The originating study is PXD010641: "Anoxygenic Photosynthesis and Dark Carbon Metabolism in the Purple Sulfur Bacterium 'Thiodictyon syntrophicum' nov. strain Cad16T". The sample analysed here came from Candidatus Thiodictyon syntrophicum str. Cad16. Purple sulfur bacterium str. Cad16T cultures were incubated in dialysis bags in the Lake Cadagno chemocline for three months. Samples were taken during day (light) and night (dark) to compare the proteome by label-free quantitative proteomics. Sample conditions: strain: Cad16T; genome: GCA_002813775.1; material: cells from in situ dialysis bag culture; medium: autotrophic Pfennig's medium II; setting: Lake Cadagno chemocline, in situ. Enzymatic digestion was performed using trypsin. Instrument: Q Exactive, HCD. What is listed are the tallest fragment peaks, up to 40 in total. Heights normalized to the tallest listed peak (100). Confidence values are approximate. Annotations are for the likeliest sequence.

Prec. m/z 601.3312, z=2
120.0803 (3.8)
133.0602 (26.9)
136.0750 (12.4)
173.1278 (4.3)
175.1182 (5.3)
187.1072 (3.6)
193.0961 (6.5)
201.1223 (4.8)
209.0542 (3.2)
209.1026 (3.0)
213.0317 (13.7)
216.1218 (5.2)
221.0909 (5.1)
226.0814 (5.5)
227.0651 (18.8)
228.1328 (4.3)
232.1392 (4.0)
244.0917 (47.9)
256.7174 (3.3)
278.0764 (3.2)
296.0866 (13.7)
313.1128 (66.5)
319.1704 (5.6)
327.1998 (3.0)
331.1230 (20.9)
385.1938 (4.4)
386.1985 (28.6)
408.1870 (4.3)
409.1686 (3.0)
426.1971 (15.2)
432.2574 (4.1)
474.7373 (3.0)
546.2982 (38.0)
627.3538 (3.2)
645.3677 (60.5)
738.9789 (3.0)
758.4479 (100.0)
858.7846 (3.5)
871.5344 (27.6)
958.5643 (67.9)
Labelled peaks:
  175.12 y1
  232.14 y2
  319.17 y3
  432.26 y4
  546.30 y5
  645.37 y6
  758.45 y7
  871.53 y8
  958.56 y9
  244.09 b2
  331.12 b3
  627.35 y6-H2O
  226.08 b2-H2O
  227.07 b2-NH3
  313.11 b3-H2O
  426.20 b4-H2O
  173.13 internal SI-CO
  201.12 internal SI
  228.13 internal NL
  327.20 internal LVN
ID: DQSILVNLSGR (prob. 99%)
Elemental formula: C50H88N16O18 | Precursor error: +1.3 ppm | Backbone bonds with an ion: 9 of 10 | Stretches of unproven order: D1-Q2